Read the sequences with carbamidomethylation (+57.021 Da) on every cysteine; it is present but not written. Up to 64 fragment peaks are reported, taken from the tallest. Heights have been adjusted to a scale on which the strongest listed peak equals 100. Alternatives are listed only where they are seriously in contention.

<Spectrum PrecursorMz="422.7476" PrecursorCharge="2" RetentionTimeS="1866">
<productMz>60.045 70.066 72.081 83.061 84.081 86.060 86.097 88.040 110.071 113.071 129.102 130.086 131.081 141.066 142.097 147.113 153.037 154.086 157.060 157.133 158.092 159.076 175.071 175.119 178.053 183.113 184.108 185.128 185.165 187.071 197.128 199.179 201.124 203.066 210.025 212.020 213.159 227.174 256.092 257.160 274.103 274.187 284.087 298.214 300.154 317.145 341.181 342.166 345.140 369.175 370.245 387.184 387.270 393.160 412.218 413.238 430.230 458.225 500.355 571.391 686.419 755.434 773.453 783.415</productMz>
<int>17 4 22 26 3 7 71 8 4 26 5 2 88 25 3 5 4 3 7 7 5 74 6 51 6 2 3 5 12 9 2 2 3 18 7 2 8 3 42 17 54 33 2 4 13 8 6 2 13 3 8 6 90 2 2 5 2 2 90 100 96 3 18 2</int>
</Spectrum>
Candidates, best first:
1. ASDALIVR (0.98)
Modifications: none | Chemical formula: C36H65N11O12 | Precursor mass error: -0.9 ppm | Observed mass: 843.481 Da | Residues whose order the peaks leave open: none
Peak identities: 571.39 is y5 | 686.42 is y6 | 387.27 is y3 | 500.36 is y4 | 131.08 is a2 | 159.08 is b2 | 86.10 is imm L/I | 274.10 is b3 | 175.12 is y1 | 256.09 is b3-H2O | 274.19 is y2 | 141.07 is b2-H2O | 72.08 is imm V | 203.07 is internal SD | 773.45 is y7 | 257.16 is y2-NH3 | 60.05 is imm S | 300.15 is internal DAL | 345.14 is b4 | 185.17 is internal IV-CO | 187.07 is internal DA | 370.25 is y3-NH3 | 213.16 is internal IV | 317.15 is a4 | 88.04 is imm D | 157.13 is internal AL-CO | 175.07 is internal SD-CO | 387.18 is internal SDAL | 413.24 is internal DALI | 185.13 is internal AL | 158.09 is y1-NH3 | 298.21 is internal ALI | 755.43 is y7-H2O | 227.17 is internal LI | 199.18 is internal LI-CO | 430.23 is a5 | 458.23 is b5

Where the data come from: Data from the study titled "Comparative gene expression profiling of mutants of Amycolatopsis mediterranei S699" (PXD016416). This sample is of Amycolatopsis mediterranei S699 origin. Recorded for this sample: material: cells. The peptides result from digestion with trypsin. The mass spectrometer used for acquisition was Q Exactive.